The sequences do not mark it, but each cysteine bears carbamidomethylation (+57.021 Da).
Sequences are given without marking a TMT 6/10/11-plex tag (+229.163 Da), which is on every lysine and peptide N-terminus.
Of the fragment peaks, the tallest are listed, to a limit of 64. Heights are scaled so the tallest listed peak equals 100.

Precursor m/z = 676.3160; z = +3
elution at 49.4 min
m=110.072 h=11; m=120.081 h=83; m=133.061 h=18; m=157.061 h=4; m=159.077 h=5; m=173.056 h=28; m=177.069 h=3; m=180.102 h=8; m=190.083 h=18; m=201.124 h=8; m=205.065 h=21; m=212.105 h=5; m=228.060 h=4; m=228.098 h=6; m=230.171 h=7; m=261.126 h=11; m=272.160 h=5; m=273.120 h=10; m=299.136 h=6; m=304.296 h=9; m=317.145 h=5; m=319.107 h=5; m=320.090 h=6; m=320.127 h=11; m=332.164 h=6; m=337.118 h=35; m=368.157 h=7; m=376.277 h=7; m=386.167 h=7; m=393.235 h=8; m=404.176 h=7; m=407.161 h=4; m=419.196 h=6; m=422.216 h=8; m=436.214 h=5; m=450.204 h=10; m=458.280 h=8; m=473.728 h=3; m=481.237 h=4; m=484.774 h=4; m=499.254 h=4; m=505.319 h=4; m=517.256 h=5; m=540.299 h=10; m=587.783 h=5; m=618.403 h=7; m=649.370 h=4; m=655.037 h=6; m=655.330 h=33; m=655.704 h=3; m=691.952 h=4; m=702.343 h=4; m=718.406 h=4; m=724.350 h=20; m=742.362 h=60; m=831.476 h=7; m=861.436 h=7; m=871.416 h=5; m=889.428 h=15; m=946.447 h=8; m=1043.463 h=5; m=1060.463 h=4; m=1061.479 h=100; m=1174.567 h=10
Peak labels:
m/z 133.061: y1
m/z 190.083: y2
m/z 337.118: y3
m/z 450.204: y4
m/z 393.235: b1
m/z 540.299: b2
m/z 655.330: b3
m/z 742.362: b4
m/z 889.428: b5
m/z 946.447: b6
m/z 1061.479: b7
m/z 1174.567: b8
m/z 173.056: y2-NH3
m/z 273.120: y3-CH4SO
m/z 319.107: y3-H2O
m/z 320.090: y3-NH3
m/z 702.343: y8-CH4SO
m/z 724.350: b4-H2O
m/z 871.416: b5-H2O
m/z 1043.463: b7-H2O
m/z 861.436: a5
m/z 159.077: internal SA
m/z 177.069: internal M[Oxidation]G-CO
m/z 201.124: internal LS
m/z 205.065: internal M[Oxidation]G
m/z 261.126: internal IM[Oxidation]
m/z 272.160: internal SAI
m/z 317.145: internal SASA
m/z 320.127: internal FGD
m/z 332.164: internal AIM[Oxidation]
m/z 419.196: internal SAIM[Oxidation]
m/z 120.081: imm F
m/z 230.171: whole tag
Matches:
1) YFDSFGDLSSASAIM[Oxidation]GN | confident, 99%
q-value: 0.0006 | Observed mass: 2025.926 Da | Stretches of unproven order: S9-A13

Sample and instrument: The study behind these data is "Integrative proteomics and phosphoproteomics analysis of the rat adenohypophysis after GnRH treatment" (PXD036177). The sample was sourced from Rattus norvegicus. Protein digestion was performed with trypsin. Instrument and fragmentation method: Q Exactive HF, HCD.